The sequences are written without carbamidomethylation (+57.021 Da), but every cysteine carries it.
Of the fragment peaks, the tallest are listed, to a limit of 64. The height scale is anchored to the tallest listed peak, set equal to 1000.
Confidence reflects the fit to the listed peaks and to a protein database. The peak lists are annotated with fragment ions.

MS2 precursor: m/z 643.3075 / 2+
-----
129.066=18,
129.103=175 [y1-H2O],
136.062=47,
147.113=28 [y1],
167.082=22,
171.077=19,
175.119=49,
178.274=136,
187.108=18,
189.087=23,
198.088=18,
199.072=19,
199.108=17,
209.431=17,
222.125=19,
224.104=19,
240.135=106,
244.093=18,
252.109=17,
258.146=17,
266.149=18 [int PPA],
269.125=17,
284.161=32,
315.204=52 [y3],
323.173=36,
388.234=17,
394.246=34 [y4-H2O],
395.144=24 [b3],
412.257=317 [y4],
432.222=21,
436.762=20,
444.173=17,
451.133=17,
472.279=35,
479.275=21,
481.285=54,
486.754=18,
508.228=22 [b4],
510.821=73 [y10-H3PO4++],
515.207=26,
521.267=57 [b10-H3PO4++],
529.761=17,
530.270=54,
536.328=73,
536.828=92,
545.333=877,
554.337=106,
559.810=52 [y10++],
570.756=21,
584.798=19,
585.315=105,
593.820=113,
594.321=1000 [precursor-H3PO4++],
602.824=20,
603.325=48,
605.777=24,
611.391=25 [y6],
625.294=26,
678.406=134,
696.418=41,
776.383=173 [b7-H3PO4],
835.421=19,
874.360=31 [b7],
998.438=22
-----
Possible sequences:
  S[Phospho]ARLS[Phospho]AKPPAK 0.99
Error: +0.9 ppm
Measured neutral mass: 1284.600 Da
Order taken from the database: A2-R3, A6-K7, P9-A10

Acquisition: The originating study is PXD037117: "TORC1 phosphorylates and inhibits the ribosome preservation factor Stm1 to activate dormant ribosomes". Organisms in this study: Saccharomyces cerevisiae and Homo sapiens. Experimental condition: extract: phosphopeptides (Fe(III)-IMAC enrichment). What were the spectra measured on? Orbitrap Fusion Lumos.